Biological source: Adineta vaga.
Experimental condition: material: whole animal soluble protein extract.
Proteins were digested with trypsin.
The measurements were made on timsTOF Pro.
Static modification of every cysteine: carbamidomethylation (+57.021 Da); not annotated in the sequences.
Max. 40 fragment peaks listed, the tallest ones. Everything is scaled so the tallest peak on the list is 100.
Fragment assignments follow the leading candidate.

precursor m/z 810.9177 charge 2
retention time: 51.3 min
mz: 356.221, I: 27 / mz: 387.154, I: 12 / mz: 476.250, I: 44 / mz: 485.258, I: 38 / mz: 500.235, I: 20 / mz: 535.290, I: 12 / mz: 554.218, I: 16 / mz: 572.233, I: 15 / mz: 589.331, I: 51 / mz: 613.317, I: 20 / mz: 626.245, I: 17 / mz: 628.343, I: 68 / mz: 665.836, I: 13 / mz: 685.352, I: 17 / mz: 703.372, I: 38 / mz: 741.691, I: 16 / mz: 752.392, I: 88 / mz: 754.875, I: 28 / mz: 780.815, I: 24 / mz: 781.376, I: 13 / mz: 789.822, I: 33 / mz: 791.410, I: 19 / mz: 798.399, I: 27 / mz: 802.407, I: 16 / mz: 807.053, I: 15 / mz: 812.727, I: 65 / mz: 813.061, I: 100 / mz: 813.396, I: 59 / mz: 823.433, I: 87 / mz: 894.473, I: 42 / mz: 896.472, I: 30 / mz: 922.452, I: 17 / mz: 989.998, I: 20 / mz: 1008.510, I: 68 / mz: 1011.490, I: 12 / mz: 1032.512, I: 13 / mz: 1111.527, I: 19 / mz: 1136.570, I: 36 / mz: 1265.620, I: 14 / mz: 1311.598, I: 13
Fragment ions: 476.250 = y4 | 589.331 = y5 | 752.392 = y6 | 823.433 = y7 | 894.473 = y8 | 1008.510 = y9 | 1136.570 = y10 | 1265.620 = y11 | 356.221 = b3 | 485.258 = b4 | 613.317 = b5 | 798.399 = b7 | 1032.512 = b9 | 781.376 = b7-NH3 | 802.407 = precursor-NH3^2 | 387.154 = internal-EEQ | 500.235 = internal-LEEQ
Peptide call: LLEEQNAAYLDSVR [99%]
Formula: C70H113N19O25
Monoisotopic mass: 1619.8155 Da
Error: +3.3 ppm
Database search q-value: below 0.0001
Precursor neutral mass: 1619.821 Da
Residues the ladder does not order: L1-E3, D11-R14